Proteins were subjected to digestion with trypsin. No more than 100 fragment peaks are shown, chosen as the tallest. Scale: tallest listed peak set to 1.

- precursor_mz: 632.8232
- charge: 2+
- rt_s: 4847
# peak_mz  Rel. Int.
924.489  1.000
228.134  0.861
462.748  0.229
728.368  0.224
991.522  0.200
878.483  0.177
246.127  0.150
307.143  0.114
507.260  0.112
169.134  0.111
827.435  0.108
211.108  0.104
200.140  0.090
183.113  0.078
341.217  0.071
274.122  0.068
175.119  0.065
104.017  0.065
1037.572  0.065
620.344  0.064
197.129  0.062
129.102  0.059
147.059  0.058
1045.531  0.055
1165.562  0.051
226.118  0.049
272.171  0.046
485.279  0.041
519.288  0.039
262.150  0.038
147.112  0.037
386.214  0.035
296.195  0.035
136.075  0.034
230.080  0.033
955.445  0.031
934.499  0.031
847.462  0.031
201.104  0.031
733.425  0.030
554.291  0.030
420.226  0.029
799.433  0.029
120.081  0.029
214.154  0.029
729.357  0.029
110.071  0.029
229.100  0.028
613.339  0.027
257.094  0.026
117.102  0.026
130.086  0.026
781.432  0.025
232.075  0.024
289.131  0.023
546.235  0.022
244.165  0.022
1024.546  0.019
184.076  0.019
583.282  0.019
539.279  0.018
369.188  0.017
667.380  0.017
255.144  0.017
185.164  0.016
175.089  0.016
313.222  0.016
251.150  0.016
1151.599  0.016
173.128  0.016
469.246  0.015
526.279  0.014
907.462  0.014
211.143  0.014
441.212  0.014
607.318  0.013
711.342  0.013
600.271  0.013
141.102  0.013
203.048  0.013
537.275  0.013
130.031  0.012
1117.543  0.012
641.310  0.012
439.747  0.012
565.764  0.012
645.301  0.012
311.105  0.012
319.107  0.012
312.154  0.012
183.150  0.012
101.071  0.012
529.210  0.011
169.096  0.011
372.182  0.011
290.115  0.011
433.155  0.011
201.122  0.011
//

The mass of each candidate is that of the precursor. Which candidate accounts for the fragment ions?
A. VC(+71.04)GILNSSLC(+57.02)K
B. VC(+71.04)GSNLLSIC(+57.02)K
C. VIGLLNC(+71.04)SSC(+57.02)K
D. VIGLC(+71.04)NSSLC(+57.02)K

Selected: B, VC(+71.04)GSNLLSIC(+57.02)K.

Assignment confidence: 90%
Fragment matches:
129.102 y1-H2O+
130.086 y1-NH3+
147.112 y1+
246.127 a2+
274.122 b2+
289.131 y2-H2O+
290.115 y2-NH3+
307.143 y2+
420.226 y3+
507.260 y4+
583.282 y10++
620.344 y5+
645.301 b6+
733.425 y6+
847.462 y7+
934.499 y8+
991.522 y9+
1165.562 y10+